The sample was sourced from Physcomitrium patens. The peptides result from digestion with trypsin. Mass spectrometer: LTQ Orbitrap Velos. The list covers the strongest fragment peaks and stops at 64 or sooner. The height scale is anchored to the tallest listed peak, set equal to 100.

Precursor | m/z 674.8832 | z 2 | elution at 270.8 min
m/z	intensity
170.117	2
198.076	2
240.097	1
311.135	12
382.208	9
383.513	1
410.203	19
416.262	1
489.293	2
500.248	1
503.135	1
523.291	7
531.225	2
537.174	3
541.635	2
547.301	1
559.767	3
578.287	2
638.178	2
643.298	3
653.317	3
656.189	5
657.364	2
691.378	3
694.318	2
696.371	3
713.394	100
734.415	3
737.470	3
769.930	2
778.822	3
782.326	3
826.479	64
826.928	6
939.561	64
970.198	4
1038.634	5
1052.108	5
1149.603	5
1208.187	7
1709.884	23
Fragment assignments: 416.262 (y4); 713.394 (y7); 826.479 (y8); 939.561 (y9); 1038.634 (y10); 240.097 (b2); 311.135 (b3); 410.203 (b4); 523.291 (b5); 696.371 (y7-NH3); 382.208 (a4)
Top candidate: (-17.03)-QQAVLLPAELAGR 99%
Mods: cyclisation to pyroglutamate on the N-terminus; Molecular formula: C60H101N17O18; Precursor error: +0.6 ppm; Intensity explained: 73%; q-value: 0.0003; Precursor neutral mass: 1347.752 Da; Order taken from the database: Q1-Q2, P7-E9, L10-R13